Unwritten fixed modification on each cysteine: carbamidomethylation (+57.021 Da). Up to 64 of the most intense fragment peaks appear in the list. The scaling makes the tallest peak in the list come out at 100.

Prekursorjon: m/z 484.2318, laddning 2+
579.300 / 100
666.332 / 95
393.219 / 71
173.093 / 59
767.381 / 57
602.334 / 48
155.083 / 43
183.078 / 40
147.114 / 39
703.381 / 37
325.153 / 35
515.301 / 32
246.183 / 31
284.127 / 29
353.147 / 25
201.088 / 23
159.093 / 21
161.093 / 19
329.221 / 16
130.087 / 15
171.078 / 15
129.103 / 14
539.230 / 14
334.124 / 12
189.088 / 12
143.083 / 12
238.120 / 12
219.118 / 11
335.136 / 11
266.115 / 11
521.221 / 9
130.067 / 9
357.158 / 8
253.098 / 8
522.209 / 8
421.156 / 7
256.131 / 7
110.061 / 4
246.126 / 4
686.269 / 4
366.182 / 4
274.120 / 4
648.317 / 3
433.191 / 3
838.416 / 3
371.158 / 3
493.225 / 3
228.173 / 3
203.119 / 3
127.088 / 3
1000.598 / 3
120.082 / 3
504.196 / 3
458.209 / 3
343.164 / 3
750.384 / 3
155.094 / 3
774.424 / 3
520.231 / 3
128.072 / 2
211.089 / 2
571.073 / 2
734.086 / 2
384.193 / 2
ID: EATSWM[+15.9949]VK - near certain
Intensity explained: 79% | Cleavages seen: 7 of 7 | From protein: EP300-interacting inhibitor of differentiation 3 (EID3, Q8N140) | Precursor neutral mass: 966.449 Da | Residues whose order the peaks leave open: none
Peak assignments:
m/z 147.114: y1
m/z 246.183: y2
m/z 393.219: y3
m/z 579.300: y4
m/z 666.332: y5
m/z 767.381: y6
m/z 384.193: y6^2
m/z 838.416: y7
m/z 201.088: b2
m/z 129.103: y1-H2O
m/z 130.087: y1-NH3
m/z 228.173: y2-H2O
m/z 329.221: y3-CH4SO
m/z 515.301: y4-CH4SO
m/z 602.334: y5-CH4SO
m/z 648.317: y5-H2O
m/z 325.153: y5-NH3^2
m/z 703.381: y6-CH4SO
m/z 774.424: y7-CH4SO
m/z 183.078: b2-H2O
m/z 284.127: b3-H2O
m/z 371.158: b4-H2O
m/z 173.093: a2
m/z 161.093: internal TS-CO
m/z 171.078: internal TS-H2O
m/z 189.088: internal TS
m/z 246.126: internal SW-CO
m/z 274.120: internal SW
m/z 334.124: internal WM[+15.9949]
m/z 421.156: internal SWM[+15.9949]
m/z 433.191: internal WM[+15.9949]V
m/z 522.209: internal TSWM[+15.9949]
m/z 159.093: imm(W)

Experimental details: Sample source (organism): Homo sapiens. Digestion protease: trypsin. The experiment used HCD for fragmentation.